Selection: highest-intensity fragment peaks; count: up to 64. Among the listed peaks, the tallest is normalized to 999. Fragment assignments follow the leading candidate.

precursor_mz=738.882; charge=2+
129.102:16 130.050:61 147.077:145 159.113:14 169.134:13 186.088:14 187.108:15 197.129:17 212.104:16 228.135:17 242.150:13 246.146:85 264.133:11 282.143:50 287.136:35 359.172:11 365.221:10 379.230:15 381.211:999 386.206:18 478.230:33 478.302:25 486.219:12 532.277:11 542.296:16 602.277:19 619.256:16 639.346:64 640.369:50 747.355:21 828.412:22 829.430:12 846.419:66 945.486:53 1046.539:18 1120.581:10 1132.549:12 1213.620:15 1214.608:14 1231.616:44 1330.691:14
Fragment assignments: 147.077 -> y1+, 246.146 -> y2+, 532.277 -> y5+, 187.108 -> b2+, 619.256 -> b6+, 747.355 -> b7+, 846.419 -> b8+, 945.486 -> b9+, 1046.539 -> b10+, 1231.616 -> b12+, 1330.691 -> b13+, 130.050 -> y1-NH3+, 228.135 -> y2-H2O+, 486.219 -> b5-H2O+, 828.412 -> b8-H2O+, 1213.620 -> b12-H2O+, 1214.608 -> b12-NH3+, 159.113 -> a2+, 287.136 -> internal-TGQ, 386.206 -> internal-VTGQ
Possible sequences:
#1 VSDTTDKVVTGQVQ, probability 99%
Modified residues: none
Calculated monoisotopic mass: 1475.7468 Da
Intensity explained: 33%
Bonds covered: 8 of 13
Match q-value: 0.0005
Source protein: Vitellogenin 3, phosvitinless isoform X1 (vtg3, A0AC58GPD5)
Position in protein: 279-292
Protein's organism: Danio rerio
Termini: one end was not made by the enzyme
Order not shown by the fragments: V1-S2, D3-D6, G11-Q12

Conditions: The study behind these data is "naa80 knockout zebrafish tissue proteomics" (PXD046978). The biological material was derived from Danio rerio. Recorded for this sample: material: gut; genotype: wild type. The protease here was trypsin. Instrument = Orbitrap Exploris 480; fragmentation = HCD.